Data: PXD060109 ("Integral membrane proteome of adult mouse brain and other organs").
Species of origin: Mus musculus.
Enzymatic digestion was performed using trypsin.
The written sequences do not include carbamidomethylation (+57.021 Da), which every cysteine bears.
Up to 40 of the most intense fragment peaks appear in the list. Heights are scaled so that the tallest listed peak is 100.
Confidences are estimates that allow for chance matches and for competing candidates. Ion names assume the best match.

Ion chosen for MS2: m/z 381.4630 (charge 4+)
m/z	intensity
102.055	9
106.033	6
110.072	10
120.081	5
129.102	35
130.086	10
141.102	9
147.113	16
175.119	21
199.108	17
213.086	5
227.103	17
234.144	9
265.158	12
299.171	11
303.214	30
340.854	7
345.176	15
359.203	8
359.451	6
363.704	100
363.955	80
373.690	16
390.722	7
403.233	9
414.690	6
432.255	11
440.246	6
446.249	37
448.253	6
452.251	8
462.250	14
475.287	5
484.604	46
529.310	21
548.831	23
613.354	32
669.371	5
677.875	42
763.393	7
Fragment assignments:
175.119 y(1)
303.214 y(2)
432.255 y(3)
529.310 y(4)
265.158 y(4)++
548.831 y(9)++
613.354 y(10)++
677.875 y(11)++
452.251 y(11)+++
484.604 y(12)+++
363.704 y(12)++++
141.102 a(2)
345.176 internal ESK
102.055 immonium E
363.955 y(12)++++ iso1
Sequence: APEESKRPVPEKR
Reliability: almost certain, 99%
Next best: none found
Mods: none
Formula: C65H111N21O21
Bonds covered: 8 of 12
Taxon: Mus musculus
Precursor neutral mass: 1521.823 Da
Order not fixed by the main ion series: S5-V9